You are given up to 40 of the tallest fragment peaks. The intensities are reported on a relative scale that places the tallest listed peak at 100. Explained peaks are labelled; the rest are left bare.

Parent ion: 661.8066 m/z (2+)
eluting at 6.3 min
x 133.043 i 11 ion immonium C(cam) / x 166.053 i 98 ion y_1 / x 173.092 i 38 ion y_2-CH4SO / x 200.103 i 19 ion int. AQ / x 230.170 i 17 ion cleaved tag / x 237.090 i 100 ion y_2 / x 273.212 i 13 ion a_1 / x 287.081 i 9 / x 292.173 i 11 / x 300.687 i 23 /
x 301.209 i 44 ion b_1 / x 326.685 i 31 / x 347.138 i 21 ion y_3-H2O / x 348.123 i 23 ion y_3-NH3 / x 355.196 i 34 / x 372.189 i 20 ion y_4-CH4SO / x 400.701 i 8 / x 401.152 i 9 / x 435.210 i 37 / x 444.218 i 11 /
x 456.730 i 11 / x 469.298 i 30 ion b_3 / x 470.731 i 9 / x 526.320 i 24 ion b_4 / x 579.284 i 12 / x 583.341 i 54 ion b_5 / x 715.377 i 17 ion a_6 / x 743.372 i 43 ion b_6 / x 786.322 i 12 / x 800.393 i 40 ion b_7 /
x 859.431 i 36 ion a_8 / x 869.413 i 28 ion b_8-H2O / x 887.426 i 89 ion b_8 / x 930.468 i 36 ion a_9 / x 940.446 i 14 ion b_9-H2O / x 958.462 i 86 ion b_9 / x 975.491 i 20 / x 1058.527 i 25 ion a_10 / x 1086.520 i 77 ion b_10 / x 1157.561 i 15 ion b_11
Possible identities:
- [TMT6plex]-APAGGC[Carbamidomethyl]GSAQAM[Oxidation] [firm]
Modified residues: a TMT 6/10/11-plex tag on the N-terminus, carbamidomethylation on C6 and oxidation on M12; Calculated monoisotopic mass: 1321.5958 Da; Share of listed intensity explained: 81%; Bond coverage: 10 of 11; Protein: Uncharacterized protein (CHLRE_07g321400v5, A0A2K3DJ22); Taxon: Chlamydomonas reinhardtii; Termini: one end was not made by the enzyme

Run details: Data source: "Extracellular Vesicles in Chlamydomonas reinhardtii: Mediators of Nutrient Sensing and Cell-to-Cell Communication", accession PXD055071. Taxon: Chlamydomonas reinhardtii. Sample details: material: extracellular vesicles from culture medium. Proteins were proteolysed with trypsin. Acquired on Orbitrap Fusion with HCD.